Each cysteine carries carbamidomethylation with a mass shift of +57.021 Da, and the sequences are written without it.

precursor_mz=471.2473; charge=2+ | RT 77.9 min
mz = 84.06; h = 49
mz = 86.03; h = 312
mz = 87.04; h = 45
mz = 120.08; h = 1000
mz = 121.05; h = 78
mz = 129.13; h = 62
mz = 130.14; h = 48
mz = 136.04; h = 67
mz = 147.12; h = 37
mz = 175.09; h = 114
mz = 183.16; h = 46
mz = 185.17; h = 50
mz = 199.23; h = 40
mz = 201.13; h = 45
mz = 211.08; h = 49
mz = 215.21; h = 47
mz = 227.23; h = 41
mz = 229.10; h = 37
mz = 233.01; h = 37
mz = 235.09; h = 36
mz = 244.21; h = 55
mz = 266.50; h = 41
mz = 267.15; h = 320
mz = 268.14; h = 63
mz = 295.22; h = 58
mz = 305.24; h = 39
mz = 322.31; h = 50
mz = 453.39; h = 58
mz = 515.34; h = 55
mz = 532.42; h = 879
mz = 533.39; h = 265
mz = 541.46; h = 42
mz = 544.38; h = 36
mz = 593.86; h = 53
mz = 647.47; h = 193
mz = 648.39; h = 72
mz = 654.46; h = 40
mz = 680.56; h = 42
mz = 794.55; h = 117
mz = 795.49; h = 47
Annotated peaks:
| m/z | ion |
|---|---|
| 175.09 | y1 |
| 322.31 | y2 |
| 532.42 | y4 |
| 647.47 | y5 |
| 794.55 | y6 |
| 295.22 | b2 |
| 305.24 | y2-NH3 |
| 515.34 | y4-NH3 |
| 267.15 | a2 |
| 86.03 | immonium L/I |
| 533.39 | y4 13C |
| 648.39 | y5 13C |
| 795.49 | y6 13C |
Suggested sequence: FFDPLFR (98%)
Mods: none
Molecular formula: C48H64N10O10
Calculated mass: 940.4807 Da
Mass error: -0.7 ppm
Share of listed intensity explained: 53%
Backbone bonds with an ion: 5 of 6
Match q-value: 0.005
Source protein: Uncharacterized protein (TGME49_207800, A0A125YG13)
Protein positions: 361-367
Taxon: Toxoplasma gondii
Precursor neutral mass: 940.480 Da
Residues the ladder does not order: P4-L5

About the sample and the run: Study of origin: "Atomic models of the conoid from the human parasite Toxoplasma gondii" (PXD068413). Sampled organism(s): Toxoplasma gondii. Proteolysis was carried out with trypsin. Run on Orbitrap Eclipse. MS2 resolution: low (0.5 m/z tolerance).